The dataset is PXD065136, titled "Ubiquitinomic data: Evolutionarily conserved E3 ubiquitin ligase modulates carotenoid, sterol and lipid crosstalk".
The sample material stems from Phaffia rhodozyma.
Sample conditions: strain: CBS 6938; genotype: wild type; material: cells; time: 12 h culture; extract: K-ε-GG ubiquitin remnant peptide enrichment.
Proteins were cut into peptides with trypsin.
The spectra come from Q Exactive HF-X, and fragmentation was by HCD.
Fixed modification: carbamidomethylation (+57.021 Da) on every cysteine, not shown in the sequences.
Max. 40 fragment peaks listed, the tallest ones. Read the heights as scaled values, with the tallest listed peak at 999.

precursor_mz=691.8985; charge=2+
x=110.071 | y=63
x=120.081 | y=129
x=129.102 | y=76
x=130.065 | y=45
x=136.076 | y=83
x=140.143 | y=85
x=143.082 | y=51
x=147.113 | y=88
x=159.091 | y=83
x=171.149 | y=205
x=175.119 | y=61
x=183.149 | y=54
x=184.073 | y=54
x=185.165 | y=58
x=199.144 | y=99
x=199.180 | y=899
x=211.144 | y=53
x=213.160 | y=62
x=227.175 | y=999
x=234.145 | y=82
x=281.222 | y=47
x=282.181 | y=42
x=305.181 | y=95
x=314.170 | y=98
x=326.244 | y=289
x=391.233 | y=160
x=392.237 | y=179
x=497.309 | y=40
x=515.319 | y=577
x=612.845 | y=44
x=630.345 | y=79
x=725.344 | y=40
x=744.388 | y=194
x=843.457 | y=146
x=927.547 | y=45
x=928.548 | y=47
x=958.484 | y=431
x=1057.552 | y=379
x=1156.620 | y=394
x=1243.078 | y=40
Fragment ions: 147.113 (y(1)), 234.145 (y(2)), 305.181 (y(3)), 515.319 (y(5)), 630.345 (y(6)), 744.388 (y(7)), 843.457 (y(8)), 958.484 (y(9)), 1057.552 (y(10)), 1156.620 (y(11)), 227.175 (b(2)), 326.244 (b(3)), 129.102 (y(1)-H2O), 497.309 (y(5)-H2O), 199.180 (a(2)), 171.149 (int. VV-CO), 183.149 (int. PL-CO), 185.165 (int. IV-CO), 199.144 (int. VV), 211.144 (int. PL), 213.160 (int. IV), 282.181 (int. PLA), 314.170 (int. VVD)
Best hit: IIVVDVNDPLASK
Confidence: 99%
Runners-up: none
Modifications: none
Share of listed intensity explained: 81%
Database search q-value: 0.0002
From protein: Inorganic pyrophosphatase (A0A0F7SJ82)
Position in protein: 156-168
Taxon: Phaffia rhodozyma
Observed mass: 1381.782 Da
Order not shown by the fragments: P9-L10